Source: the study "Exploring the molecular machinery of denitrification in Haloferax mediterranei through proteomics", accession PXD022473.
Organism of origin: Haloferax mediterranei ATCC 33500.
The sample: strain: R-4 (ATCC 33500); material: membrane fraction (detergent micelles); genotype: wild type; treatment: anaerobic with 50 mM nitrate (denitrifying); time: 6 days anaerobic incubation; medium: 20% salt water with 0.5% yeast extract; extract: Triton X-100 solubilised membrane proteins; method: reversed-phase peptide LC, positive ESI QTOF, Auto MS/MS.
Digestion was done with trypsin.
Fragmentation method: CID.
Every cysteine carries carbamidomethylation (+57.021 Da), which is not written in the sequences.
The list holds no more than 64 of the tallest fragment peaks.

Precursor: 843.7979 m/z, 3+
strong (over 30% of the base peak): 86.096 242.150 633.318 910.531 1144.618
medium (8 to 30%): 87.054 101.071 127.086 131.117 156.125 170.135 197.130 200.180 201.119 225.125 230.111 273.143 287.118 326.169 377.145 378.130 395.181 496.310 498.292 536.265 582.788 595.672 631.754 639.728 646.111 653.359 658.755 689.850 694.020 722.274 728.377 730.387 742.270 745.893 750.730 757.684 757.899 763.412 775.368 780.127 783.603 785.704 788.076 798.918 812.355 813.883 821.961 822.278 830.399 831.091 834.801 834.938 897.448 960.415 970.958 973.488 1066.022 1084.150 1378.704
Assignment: unknown
Observed mass: 2528.372 Da